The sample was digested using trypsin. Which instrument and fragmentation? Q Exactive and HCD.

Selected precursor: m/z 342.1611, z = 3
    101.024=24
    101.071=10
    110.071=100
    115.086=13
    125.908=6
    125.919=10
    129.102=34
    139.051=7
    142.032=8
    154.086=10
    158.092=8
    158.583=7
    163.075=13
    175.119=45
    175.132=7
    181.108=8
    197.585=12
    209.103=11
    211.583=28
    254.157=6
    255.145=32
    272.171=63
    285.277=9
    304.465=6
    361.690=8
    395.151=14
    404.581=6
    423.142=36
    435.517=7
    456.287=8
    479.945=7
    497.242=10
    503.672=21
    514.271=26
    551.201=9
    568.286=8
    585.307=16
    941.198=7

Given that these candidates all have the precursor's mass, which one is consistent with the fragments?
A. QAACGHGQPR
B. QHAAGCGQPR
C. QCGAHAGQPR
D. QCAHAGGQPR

Option D: QCAHAGGQPR. Totals of matched b and y ions: 2 for A, 2 for B, 2 for C and 5 for D.

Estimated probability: 99%
Fragment ions:
Imm-H	110.071
y2	272.171
y1	175.119
b4-NH3	423.142
y2-NH3	255.145
b4-H2O 2+	211.583
y5	514.271
y6	585.307
AH internal	209.103
a1	101.071
y5-NH3	497.242
b6-NH3	551.201
AH-CO internal	181.108
y1-NH3	158.092
y7 2+	361.690
y6-NH3	568.286